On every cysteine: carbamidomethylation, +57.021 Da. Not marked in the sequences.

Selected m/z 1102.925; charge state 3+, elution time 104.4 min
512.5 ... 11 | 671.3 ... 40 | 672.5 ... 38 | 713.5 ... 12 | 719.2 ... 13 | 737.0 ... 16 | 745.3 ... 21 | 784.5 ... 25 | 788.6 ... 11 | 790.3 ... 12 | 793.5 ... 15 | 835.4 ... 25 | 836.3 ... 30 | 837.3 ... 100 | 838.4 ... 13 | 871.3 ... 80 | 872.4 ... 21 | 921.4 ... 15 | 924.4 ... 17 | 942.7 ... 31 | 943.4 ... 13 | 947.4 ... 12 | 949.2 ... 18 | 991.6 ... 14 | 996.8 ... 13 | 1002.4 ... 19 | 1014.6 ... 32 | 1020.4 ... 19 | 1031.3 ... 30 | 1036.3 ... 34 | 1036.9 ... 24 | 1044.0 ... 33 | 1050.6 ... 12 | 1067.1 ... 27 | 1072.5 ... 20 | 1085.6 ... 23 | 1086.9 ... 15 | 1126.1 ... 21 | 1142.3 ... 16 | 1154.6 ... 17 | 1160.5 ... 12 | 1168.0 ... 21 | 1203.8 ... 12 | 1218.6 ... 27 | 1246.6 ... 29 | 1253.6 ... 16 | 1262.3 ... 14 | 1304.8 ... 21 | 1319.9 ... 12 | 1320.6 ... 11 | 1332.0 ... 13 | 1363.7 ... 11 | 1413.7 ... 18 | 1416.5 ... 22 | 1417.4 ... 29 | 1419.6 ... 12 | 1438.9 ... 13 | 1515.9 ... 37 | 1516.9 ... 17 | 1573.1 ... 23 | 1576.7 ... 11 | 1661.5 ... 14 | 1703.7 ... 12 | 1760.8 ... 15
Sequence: CSMLSSVLAALIGIVGSAYCVIVASLGLAEGPK
Estimated probability: 90%
Lower-ranked matches: nothing close
Molecular formula: C146H248N36O44S3; Explained intensity: 34%; Bond coverage: 11 of 32; Source protein: Transmembrane 4 L6 family member 1 (Tm4sf1, Q64302); Species: Mus musculus; Neutral mass: 3305.753 Da
Interpreted peaks:
671.3  y7
784.5  y8
871.3  y9
942.7  y10
1154.6  y12
1253.6  y13
1413.7  y14
1576.7  y15
1031.3  y21 2+
1020.4  b10
1246.6  b12
1515.9  b15
947.4  b19 2+
1262.3  b25 2+
1002.4  b10-H2O or y20 2+
1218.6  b24 2+ or a12
872.4  y9 iso1
1516.9  b15 iso1

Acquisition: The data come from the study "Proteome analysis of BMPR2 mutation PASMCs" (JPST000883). Origin (species): Mus musculus. The protease used was trypsin. Source instrument: Orbitrap Fusion ETD. Low-resolution MS/MS; allow 0.5 m/z on fragment masses.